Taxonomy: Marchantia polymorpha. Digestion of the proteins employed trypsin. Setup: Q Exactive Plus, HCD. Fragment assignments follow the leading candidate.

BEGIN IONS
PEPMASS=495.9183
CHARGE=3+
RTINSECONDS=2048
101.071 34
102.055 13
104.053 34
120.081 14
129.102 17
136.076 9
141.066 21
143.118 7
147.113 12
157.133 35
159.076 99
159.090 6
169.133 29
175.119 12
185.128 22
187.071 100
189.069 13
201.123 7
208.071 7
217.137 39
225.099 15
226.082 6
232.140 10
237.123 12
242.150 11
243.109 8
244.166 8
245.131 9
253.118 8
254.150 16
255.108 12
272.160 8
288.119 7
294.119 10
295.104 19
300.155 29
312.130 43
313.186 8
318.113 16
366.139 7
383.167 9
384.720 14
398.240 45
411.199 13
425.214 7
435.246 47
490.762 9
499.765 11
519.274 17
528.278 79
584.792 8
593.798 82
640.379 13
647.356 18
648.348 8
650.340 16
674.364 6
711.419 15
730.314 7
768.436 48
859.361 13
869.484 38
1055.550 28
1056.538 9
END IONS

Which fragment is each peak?
147.113 y_1; 244.166 y_2; 398.240 y_4; 640.379 y_6; 711.419 y_7; 768.436 y_8; 384.720 y_8^2; 869.484 y_9; 435.246 y_9^2; 499.765 y_10^2; 1055.550 y_11; 528.278 y_11^2; 593.798 y_12^2; 650.340 y_13^2; 187.071 b_2; 300.155 b_3; 129.102 y_1-H2O; 490.762 y_10-H2O^2; 519.274 y_11-H2O^2; 584.792 y_12-H2O^2; 159.076 a_2; 272.160 a_3; 157.133 int. AL-CO; 185.128 int. AL; 189.069 int. MG; 217.137 int. LM-CO; 243.109 int. GAN; 245.131 int. LM; 288.119 int. GET; 318.113 int. MGE; 102.055 E immonium; 104.053 M immonium

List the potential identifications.
1. DALMGETGANKPGPK | 99%

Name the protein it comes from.
Uncharacterized protein (AXG93_4698s1090, A0A176VHP3), residues 305 to 319 (other genes whose proteins hold it: 1).